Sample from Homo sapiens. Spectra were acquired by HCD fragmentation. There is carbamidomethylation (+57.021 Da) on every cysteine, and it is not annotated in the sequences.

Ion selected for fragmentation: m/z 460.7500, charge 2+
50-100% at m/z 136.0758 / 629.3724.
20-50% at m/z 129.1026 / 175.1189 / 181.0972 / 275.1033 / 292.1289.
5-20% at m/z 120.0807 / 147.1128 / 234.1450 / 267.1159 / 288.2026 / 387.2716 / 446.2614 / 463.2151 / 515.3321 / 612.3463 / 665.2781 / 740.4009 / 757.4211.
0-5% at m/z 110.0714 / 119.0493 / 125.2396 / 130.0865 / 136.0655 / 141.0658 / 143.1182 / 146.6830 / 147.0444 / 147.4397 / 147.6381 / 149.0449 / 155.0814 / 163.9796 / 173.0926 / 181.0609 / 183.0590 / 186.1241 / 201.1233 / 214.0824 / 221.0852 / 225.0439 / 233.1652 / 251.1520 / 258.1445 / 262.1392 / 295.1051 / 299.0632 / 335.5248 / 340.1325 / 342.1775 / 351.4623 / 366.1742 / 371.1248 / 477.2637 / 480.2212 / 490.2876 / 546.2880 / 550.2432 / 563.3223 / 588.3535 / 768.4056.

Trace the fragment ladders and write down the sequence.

The precursor ion (m/z 460.7500, charge 2+) has a neutral mass of 919.485 Da.

y series, C-terminal end first, starting from the mass of water plus a proton (19.018):
y1 175.1189: +156.1011 = R
y2 288.2026: +113.0837 = L/I
y3 387.2716: +99.0690 = V
y4 515.3321: +128.0605 = Q
y5 629.3724: +114.0403 = N
From the last y ion to the intact peptide (MH+): 291.12 = a gap that fits Q + Y (order open)

The steps fix [291.12 Da]NQVLR, where a mass stands for residues that they leave open. Leu and Ile weigh the same, so both are written L.

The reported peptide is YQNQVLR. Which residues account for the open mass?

291.12 Da is YQ, whose residues add up to 291.122.
Its calculated mass is 919.488 Da, and the precursor gives 919.485.

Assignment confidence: secure
Peak annotations:
175.1189: y1
288.2026: y2
387.2716: y3
515.3321: y4
629.3724: y5
292.1289: b2
612.3463: y5-NH3
740.4009: y6-NH3
275.1033: b2-NH3
342.1775: internal NQV
136.0758: Imm-Y